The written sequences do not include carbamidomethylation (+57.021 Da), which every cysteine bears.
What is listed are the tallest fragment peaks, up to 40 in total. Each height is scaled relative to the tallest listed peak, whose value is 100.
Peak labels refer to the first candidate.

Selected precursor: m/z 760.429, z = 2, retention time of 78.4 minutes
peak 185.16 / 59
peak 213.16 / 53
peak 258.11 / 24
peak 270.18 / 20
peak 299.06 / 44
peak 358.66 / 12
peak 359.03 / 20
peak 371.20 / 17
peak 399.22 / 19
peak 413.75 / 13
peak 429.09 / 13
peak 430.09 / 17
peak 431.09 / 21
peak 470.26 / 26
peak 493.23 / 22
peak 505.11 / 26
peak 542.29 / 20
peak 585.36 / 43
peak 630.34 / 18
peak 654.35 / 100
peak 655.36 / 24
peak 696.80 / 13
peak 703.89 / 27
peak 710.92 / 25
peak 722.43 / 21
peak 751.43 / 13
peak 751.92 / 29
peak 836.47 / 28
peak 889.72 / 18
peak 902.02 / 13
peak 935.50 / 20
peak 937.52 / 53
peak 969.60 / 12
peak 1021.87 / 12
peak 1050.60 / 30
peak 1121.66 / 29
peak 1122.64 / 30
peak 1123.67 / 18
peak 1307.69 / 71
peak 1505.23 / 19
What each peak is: y4+ = 585.36 | y5+ = 722.43 | y6+ = 836.47 | y7+ = 937.52 | y8+ = 1050.60 | y11+ = 1307.69 | y11++ = 654.35 | y12++ = 703.89 | b2+ = 213.16 | b3+ = 270.18 | b4+ = 399.22 | b5+ = 470.26 | b9+ = 935.50 | a2+ = 185.16 | precursor-H2O++ = 751.43 | precursor-NH3++ = 751.92 | internal GEA = 258.11 | internal GEAI = 371.20
Hits:
1. IVGEAITNHPK[+100.0160]IK 0.70
2. IVGEAITNHPKIK[+100.0160] 0.30
From protein: Potassium-activated aldehyde dehydrogenase, mitochondrial (ALD4, P46367)
Protein positions: 250-262
Species: Saccharomyces cerevisiae

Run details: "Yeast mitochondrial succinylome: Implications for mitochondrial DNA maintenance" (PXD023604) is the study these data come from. The sample derives from Saccharomyces cerevisiae. The study maps lysine succinylation of proteins in purified mitochondria of Saccharomyces cerevisiae. Mitoplasts from wild type and an LSC1 deletion strain (succinyl-CoA ligase subunit) were analysed in biological triplicates, with anti-succinyllysine enrichment and a protein background aliquot. Digestion enzyme: trypsin. Instrument = LTQ Orbitrap Elite; fragmentation = HCD.